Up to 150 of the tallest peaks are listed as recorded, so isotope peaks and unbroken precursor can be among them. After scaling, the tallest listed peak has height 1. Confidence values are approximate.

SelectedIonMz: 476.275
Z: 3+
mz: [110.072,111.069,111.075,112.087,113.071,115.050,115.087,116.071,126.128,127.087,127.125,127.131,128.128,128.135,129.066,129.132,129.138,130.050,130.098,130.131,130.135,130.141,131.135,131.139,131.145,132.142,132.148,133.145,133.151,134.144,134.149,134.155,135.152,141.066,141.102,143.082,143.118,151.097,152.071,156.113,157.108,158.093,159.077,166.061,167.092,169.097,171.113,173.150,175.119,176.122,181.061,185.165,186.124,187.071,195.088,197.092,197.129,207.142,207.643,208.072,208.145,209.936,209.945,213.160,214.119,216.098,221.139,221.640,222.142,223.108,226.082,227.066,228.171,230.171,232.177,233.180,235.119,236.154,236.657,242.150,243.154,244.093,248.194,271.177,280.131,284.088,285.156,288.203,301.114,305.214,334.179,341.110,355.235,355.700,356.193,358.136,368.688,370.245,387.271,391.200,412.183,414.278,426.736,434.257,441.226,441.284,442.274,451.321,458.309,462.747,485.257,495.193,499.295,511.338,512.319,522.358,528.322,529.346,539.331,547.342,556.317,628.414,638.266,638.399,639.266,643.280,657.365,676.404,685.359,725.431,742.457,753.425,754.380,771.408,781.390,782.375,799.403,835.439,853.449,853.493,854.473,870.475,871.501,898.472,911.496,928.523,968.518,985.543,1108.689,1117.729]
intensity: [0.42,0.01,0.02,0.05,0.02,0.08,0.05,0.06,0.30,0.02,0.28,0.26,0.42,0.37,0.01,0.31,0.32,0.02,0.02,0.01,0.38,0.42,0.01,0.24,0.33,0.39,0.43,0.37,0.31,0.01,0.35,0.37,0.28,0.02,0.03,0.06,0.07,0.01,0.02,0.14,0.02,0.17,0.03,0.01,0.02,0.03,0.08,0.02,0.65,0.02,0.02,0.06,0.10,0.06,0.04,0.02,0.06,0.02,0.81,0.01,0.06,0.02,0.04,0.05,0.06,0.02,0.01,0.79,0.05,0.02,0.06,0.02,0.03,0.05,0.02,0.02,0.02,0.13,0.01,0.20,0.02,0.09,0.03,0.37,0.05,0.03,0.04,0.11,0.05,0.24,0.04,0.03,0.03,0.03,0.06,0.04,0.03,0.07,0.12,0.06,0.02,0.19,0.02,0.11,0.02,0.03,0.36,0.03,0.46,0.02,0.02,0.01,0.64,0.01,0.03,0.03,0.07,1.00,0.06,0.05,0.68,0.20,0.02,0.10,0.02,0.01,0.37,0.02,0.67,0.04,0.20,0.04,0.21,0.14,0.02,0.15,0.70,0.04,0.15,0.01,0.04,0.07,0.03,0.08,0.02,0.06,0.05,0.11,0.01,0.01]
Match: [+304.2071]-HGGENVAAVLR
How sure: very strong, 99%
Could also be: none close
Mods: a TMTpro tag on the N-terminus
Monoisotopic mass: 1425.8013 Da
Cleavages seen: 10 of 10
Protein: 2-hydroxyacyl-CoA lyase 2 (ILVBL, A1L0T0)
Protein positions: 53-63
Measured neutral mass: 1425.803 Da
Stretches of unproven order: none
Assignments:
ion	m/z
immonium H	110.072
immonium H iso1	111.075
immonium R-NH3	112.087
internal-GG	115.050
internal-AA-CO	115.087
tag reporter	126.128
tag reporter	127.125
tag reporter	127.131
tag reporter	128.128
tag reporter	128.135
tag reporter	129.132
tag reporter	129.138
tag reporter	130.131
tag reporter	130.135
tag reporter	130.141
tag reporter	131.135
tag reporter	131.139
tag reporter	131.145
tag reporter	132.142
tag reporter	132.148
tag reporter	133.145
tag reporter	133.151
tag reporter	134.144
tag reporter	134.149
tag reporter	134.155
tag reporter	135.152
internal-AA	143.082
internal-VA-CO	143.118
y1-H2O+	157.108
y1-NH3+	158.093
internal-GE-CO	159.077
internal-VA	171.113
y1+	175.119
y1+ iso1	176.122
internal-VL-CO	185.165
internal-NV-CO	186.124
internal-GE	187.071
internal-VL	213.160
internal-NV	214.119
internal-EN-CO	216.098
b1++	221.640
b1++ iso1	222.142
internal-EN-H2O	226.082
internal-VAA	242.150
internal-VAA iso1	243.154
internal-EN	244.093
y2-NH3+	271.177
internal-NVA	285.156
y2+	288.203
internal-GEN	301.114
tag ion	305.214
b4-H2O++	334.179
internal-AAVL	355.235
internal-NVAA	356.193
internal-GGEN	358.136
y3-NH3+	370.245
y3+	387.271
b5-H2O++	391.200
a1+	414.278
b6-NH3++	441.226
y4-NH3+	441.284
b1+	442.274
y4+	458.309
b7++	485.257
b2+	499.295
y5-NH3+	512.319
a3+	528.322
y5+	529.346
b3+	556.317
y6+	628.414
a4+	657.365
b4+	685.359
y7-NH3+	725.431
y7+	742.457
a5+	771.408
b5-H2O+	781.390
b5-NH3+	782.375
b5+	799.403
y8-H2O+	853.493
y8-NH3+	854.473
a6+	870.475
y8+	871.501
b6+	898.472
y9-NH3+	911.496
y9+	928.523
y10-NH3+	968.518
y10+	985.543

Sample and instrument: Sample origin: Homo sapiens. Digestion protease: trypsin. Tandem mass spectra were obtained on Q Exactive HF-X. Note that fragments of known charge are reported as if singly charged.